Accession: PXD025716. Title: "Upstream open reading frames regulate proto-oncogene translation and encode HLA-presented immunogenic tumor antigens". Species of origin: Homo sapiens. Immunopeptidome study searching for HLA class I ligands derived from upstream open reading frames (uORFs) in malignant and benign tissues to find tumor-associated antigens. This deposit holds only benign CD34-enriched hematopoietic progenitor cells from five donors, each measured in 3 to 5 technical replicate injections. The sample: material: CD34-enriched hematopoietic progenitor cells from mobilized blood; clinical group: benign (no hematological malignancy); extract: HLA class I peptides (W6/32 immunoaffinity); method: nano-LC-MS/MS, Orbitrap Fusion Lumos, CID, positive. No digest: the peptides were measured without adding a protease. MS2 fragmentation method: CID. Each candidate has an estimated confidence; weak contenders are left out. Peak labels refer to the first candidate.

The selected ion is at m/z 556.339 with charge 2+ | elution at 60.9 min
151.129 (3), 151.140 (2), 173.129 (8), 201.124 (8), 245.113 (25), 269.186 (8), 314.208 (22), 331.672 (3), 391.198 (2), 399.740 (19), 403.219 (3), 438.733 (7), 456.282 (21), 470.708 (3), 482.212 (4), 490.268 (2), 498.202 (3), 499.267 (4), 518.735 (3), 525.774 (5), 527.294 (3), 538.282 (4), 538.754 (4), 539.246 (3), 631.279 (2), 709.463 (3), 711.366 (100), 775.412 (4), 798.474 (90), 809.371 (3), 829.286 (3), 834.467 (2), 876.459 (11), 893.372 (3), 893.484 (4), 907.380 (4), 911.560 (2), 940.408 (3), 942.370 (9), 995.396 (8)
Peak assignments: 173.129 (a2), 201.124 (b2), 314.208 (b3), 399.740 (y8(2+)), 403.219 (y4), 456.282 (y9(2+)), 709.463 (b7), 798.474 (y8), 911.560 (y9)
Best match: SLLPGKLPTSV (high)
Monoisotopic mass: 1110.6649 Da | Cleavages seen: 3 of 10 | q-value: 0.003 | Protein: WASH complex subunit 2C (WASHC2C, Q9Y4E1) | Species: Homo sapiens | Observed mass: 1110.663 Da